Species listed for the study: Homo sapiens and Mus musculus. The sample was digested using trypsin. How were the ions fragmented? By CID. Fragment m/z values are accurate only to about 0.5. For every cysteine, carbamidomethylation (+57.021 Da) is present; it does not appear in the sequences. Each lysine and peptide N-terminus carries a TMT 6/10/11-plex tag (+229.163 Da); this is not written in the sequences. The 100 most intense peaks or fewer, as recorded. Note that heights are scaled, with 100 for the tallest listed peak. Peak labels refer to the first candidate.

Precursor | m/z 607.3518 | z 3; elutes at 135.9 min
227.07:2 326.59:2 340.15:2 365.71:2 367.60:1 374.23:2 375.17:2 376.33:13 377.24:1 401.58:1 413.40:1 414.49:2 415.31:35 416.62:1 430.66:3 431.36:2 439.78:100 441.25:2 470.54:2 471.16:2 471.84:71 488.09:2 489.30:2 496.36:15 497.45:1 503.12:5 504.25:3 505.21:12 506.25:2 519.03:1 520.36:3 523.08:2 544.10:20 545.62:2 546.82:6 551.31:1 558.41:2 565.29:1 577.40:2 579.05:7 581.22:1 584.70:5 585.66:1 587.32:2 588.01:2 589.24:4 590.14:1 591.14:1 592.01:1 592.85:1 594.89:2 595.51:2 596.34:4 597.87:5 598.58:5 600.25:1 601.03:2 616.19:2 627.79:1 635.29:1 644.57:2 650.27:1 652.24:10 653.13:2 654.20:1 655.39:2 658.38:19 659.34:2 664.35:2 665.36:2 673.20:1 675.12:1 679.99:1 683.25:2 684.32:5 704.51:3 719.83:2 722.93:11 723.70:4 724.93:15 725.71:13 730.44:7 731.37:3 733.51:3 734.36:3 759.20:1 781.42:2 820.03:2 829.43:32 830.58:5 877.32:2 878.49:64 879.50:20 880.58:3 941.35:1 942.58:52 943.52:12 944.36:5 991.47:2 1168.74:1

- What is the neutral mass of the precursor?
  First m/z − 1.00728, then × 3: 1819.034 Da.

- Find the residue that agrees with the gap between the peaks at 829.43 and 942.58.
  Spacing 113.15 -> leucine or isoleucine (L/I), residue mass 113.08.

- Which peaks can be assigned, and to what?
  * 376.33 = y1
* 377.24 = y1 M+1
* 415.31 = b6++
* 439.78 = y5++
* 471.84 = b7++
* 489.30 = b2
* 496.36 = y6++
* 505.21 = y2
* 506.25 = y2 M+1
* 520.36 = b8++
* 652.24 = y3
* 653.13 = y3 M+1
* 658.38 = b10++
* 722.93 = b11++
* 781.42 = y4
* 829.43 = b6
* 830.58 = b6 M+1
* 878.49 = y5
* 879.50 = y5 M+1
* 942.58 = b7
* 943.52 = b7 M+1

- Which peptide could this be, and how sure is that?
  MQLGAVLPEFEK [high, 99%]

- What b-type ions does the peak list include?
  b2, b6, b7, b8, b10 and b11.

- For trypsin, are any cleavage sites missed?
  There are none.